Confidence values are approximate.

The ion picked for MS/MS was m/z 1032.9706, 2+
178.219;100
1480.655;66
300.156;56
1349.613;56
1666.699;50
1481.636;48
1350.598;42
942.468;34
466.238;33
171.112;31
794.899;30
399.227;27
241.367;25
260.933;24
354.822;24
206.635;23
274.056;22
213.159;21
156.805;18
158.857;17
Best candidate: VAEVWMDEYAEYIYQR
ID confidence: 90%
Calculated mass: 2063.9299 Da
Mass error: -1.6 ppm
Matched intensity: 47%
Backbone bonds with an ion: 7 of 15
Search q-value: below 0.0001
Organism: Homo sapiens
Order not fixed by the main ion series: V1-A2, D7-Y9, A10-I13, Y14-R16
Peak annotations:
y11: 1480.66
b3: 300.16
y10: 1349.61
y12: 1666.70
y7: 942.47
y3: 466.24
b2: 171.11
b4: 399.23

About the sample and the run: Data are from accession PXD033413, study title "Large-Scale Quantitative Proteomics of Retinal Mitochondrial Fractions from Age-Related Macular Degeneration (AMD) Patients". The sample was prepared from Homo sapiens. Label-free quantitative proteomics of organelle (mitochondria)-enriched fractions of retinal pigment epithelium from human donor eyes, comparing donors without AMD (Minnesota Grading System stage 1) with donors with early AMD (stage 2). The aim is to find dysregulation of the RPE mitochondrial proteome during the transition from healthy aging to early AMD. Conditions of this sample: material: retinal pigment epithelium, organelle-enriched fraction; clinical group: no AMD (Minnesota Grading System stage 1). Proteins were digested with trypsin. Data acquired on Orbitrap Fusion Lumos.